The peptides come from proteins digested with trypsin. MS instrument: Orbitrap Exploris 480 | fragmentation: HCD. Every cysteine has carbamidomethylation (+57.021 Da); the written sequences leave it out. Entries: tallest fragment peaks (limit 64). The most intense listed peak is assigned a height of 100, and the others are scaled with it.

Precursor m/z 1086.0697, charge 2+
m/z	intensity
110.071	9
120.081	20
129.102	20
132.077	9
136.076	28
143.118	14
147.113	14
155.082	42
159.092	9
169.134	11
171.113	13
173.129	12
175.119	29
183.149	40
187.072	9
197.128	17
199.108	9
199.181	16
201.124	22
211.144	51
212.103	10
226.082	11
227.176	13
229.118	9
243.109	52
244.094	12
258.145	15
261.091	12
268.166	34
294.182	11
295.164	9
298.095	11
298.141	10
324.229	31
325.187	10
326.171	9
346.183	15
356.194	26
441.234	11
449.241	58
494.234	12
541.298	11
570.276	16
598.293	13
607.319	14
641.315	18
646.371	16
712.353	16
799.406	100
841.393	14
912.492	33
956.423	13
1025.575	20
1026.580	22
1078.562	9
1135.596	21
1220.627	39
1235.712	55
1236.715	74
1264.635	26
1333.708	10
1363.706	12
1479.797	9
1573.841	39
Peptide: NQINQPLVEGGFIDLINMR - 0.99
Molecular formula: C95H155N27O29S
Theoretical neutral mass: 2170.1205 Da
Precursor error: +2.0 ppm
Share of listed intensity explained: 20%
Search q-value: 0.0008
Precursor neutral mass: 2170.125 Da
Stretches of unproven order: N1-Q2, N4-Q5, P6-L7, G11-D14, L15-M18
Assignments: 243.109 [b2], 1573.841 [y14], 175.119 [y1], 1264.635 [y11], 356.194 [b3], 1135.596 [y10], 120.081 [F immonium], 646.371 [y5], 598.293 [b5], 1363.706 [y12], 226.082 [b2-NH3], 1078.562 [y9]